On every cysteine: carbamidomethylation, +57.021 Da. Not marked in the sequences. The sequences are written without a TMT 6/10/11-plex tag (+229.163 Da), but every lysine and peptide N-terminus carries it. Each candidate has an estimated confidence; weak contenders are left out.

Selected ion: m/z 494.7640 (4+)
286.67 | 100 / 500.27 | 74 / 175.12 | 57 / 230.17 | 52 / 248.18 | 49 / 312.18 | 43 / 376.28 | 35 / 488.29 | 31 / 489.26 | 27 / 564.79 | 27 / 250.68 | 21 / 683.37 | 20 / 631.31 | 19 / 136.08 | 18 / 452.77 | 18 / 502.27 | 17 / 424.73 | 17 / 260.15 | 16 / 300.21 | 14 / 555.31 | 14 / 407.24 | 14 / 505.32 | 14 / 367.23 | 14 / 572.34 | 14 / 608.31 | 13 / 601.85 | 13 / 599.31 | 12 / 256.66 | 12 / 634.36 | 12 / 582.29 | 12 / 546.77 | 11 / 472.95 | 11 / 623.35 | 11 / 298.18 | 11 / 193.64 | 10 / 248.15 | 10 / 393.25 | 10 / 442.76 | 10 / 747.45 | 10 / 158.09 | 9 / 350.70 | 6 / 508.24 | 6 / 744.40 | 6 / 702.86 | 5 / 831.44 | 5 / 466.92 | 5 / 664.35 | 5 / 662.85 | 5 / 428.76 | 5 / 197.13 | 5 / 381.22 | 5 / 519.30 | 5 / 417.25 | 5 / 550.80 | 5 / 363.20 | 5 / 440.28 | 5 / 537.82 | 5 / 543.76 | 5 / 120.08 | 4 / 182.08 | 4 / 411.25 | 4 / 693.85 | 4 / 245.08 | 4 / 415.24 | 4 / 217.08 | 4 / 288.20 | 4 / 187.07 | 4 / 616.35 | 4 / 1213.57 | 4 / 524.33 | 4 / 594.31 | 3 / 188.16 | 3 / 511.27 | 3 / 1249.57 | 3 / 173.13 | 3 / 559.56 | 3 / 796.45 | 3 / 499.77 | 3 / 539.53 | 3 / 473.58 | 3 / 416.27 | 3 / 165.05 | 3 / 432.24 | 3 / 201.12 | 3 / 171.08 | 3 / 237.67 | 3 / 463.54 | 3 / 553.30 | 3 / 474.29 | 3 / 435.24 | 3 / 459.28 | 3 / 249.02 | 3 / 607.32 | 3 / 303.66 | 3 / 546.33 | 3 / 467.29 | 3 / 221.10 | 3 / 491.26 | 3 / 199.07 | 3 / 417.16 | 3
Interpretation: RADQLADESLESTRR
Probability correct: 99%
Elemental formula: C77[13C]4H139N26[15N]O30 | Precursor error: -0.8 ppm | Source protein: Synaptosomal-associated protein 25 (SNAP25, P60880) | Residues: 17-31 | Species: Homo sapiens | Precursor neutral mass: 1975.027 Da | Order taken from the database: A2-D3, L10-E11, S12-R14
Assignments:
y1-NH3: 158.09
internal SL-CO: 173.13
y1: 175.12
internal AD: 187.07
b1++: 193.64
internal ES-H2O: 199.07
internal SL: 201.12
internal ES: 217.08
cleaved tag: 230.17
internal DE: 245.08
y4++: 260.15
b3++: 286.67
b4++: 350.70
y6++: 381.22
b5++: 407.24
y3-NH3: 415.24
y7++: 424.73
b2-NH3: 440.28
b6++: 442.76
y8++: 489.26
b7++: 500.27
y4-NH3: 502.27
y4: 519.30
y9++: 546.77
b3-NH3: 555.31
b8++: 564.79
b3: 572.34
y10++: 582.29
b9-H2O++: 599.31
b9++: 608.31
y5-NH3: 631.31
b4-NH3: 683.37
y12-H2O++: 693.85
y12++: 702.86
y6-NH3: 744.40
b5-NH3: 796.45
y7-NH3: 831.44

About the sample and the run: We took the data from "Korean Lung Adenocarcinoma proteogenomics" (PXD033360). Species of origin: Homo sapiens. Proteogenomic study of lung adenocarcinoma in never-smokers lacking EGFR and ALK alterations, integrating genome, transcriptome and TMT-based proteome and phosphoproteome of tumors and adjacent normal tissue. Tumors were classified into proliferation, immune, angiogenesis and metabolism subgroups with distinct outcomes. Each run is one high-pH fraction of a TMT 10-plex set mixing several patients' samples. Conditions of this sample: material: lung tissue; clinical group: never-smoker lung adenocarcinoma without EGFR or ALK alteration; extract: tryptic peptides, high-pH reversed-phase fraction, global proteome; fraction: 14. Cleaved with trypsin. Spectra were acquired by HCD fragmentation; the instrument was Q Exactive.